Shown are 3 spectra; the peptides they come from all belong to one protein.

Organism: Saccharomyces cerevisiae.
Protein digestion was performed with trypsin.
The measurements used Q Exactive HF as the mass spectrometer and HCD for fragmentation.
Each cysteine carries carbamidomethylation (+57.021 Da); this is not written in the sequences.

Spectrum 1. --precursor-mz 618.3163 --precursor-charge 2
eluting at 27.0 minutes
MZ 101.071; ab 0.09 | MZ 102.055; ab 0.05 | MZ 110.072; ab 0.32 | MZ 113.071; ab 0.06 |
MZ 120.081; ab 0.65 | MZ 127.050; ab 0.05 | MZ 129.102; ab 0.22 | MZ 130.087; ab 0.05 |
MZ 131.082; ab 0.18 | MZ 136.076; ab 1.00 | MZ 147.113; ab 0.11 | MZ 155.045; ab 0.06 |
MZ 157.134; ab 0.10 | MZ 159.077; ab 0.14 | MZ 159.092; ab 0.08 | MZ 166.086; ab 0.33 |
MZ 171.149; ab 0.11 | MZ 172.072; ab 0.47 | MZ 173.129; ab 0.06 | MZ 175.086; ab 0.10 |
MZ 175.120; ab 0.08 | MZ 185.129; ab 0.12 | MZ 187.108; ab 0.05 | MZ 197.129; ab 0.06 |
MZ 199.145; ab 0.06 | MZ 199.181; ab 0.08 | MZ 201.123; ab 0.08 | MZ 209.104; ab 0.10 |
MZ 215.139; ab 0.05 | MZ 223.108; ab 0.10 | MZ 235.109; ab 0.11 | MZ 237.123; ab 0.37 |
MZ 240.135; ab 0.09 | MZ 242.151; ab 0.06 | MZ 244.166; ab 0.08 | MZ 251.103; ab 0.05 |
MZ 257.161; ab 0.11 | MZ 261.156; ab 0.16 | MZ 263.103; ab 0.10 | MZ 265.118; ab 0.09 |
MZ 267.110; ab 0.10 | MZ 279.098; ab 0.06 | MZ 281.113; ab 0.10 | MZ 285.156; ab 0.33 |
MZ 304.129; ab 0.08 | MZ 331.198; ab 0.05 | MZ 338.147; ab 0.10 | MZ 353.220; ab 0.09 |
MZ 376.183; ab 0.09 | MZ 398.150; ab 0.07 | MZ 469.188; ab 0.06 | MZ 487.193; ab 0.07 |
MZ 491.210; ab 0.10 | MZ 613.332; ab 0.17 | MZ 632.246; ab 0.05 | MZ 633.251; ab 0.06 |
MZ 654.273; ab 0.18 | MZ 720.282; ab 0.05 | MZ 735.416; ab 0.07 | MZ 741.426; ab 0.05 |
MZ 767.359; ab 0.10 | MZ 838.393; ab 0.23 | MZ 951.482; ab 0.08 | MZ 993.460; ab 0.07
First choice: GNLIAIYDDNK - 0.99
Fragment assignments: 147.113 is y1+, 261.156 is y2+, 376.183 is y3+, 491.210 is y4+, 654.273 is y5+, 767.359 is y6+, 838.393 is y7+, 951.482 is y8+, 172.072 is b2+, 285.156 is b3+, 129.102 is y1-H2O+, 130.087 is y1-NH3+, 155.045 is b2-NH3+, 257.161 is a3+, 136.076 is Y immonium

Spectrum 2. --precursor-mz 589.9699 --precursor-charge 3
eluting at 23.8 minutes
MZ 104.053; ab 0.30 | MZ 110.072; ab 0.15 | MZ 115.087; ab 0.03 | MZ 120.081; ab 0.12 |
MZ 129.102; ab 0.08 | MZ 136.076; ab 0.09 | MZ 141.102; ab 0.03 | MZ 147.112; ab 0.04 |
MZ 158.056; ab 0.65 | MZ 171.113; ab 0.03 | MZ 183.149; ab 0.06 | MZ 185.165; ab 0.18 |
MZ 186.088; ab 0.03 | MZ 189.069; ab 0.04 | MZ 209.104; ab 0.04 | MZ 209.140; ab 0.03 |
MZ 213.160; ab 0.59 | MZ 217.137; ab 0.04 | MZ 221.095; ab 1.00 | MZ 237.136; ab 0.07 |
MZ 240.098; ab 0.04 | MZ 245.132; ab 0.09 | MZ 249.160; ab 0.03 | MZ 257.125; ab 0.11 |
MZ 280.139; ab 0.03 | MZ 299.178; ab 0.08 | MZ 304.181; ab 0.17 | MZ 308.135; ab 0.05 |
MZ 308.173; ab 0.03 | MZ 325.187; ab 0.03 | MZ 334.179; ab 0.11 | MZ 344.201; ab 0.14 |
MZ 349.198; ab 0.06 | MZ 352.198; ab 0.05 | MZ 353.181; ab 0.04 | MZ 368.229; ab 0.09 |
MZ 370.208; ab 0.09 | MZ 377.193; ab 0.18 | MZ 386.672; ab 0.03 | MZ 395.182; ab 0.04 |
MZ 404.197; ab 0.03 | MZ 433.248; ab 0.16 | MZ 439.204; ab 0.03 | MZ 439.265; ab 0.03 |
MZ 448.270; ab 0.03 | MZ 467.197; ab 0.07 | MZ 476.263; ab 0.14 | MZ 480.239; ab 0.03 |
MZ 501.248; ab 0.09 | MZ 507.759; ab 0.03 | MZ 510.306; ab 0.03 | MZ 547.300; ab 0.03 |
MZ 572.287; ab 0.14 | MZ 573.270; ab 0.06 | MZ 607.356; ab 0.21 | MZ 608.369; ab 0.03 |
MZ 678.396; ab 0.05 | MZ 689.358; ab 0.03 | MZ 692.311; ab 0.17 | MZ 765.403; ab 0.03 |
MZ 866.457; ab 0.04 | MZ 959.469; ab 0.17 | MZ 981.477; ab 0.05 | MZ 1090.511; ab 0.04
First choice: ANSGHPGAPLGMAPAAHVL - 0.99
Fragment assignments: 368.229 is y3+, 439.265 is y4+, 510.306 is y5+, 607.356 is y6+, 304.181 is y6++, 678.396 is y7+, 866.457 is y9+, 186.088 is b2+, 467.197 is b5+, 692.311 is b8+, 395.182 is b9++, 959.469 is b11+, 480.239 is b11++, 1090.511 is b12+, 213.160 is y2-H2O+, 386.672 is b9-NH3++, 439.204 is a5+, 280.139 is internal AAH, 308.173 is internal AHV, 377.193 is internal PAAH, 476.263 is internal PAAHV, 104.053 is M immonium, 110.072 is H immonium

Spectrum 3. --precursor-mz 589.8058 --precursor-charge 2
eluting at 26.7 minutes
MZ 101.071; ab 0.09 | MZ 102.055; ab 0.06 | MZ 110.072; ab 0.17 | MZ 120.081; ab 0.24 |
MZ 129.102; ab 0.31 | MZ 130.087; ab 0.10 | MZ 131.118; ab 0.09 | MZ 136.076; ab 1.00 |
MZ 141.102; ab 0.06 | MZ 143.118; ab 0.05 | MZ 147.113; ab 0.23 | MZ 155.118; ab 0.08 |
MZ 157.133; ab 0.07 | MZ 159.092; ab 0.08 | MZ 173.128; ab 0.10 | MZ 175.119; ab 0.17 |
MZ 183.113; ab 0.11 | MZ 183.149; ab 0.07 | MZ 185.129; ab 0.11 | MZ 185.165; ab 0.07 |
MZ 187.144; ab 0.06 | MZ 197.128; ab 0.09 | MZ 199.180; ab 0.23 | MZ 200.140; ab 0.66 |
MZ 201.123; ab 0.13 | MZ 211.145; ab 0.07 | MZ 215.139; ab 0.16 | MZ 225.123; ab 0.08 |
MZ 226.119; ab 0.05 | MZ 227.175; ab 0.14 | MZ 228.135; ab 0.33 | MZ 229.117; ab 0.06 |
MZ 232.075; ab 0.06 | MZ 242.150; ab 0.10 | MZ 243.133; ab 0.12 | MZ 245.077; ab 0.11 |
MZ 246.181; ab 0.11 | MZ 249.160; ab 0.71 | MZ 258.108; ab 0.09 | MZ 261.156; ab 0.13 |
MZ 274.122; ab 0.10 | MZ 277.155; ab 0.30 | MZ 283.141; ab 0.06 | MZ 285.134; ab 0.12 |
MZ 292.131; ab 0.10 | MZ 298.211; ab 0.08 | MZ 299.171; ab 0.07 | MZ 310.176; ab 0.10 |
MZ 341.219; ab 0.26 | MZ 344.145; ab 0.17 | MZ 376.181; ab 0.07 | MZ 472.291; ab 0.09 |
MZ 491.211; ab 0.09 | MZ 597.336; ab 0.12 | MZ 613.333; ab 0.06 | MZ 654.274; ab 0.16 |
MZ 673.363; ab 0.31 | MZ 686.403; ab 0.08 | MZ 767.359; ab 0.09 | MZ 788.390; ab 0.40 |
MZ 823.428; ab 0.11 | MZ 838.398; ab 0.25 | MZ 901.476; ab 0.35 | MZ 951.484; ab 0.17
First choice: NLIAIYDDNK - 0.99
Fragment assignments: 147.113 is y1+, 261.156 is y2+, 376.181 is y3+, 491.211 is y4+, 654.274 is y5+, 767.359 is y6+, 838.398 is y7+, 951.484 is y8+, 228.135 is b2+, 341.219 is b3+, 129.102 is y1-H2O+, 130.087 is y1-NH3+, 200.140 is a2+, 298.211 is internal LIA, 136.076 is Y immonium

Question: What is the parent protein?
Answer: Transketolase 1 (TKL1, P23254).

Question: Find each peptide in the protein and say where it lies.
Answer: ANSGHPGAPLGMAPAAHVL (26-44), GNLIAIYDDNK (178-188), NLIAIYDDNK (179-188).

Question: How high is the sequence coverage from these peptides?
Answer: 4% coverage, from 30 of 680 residues.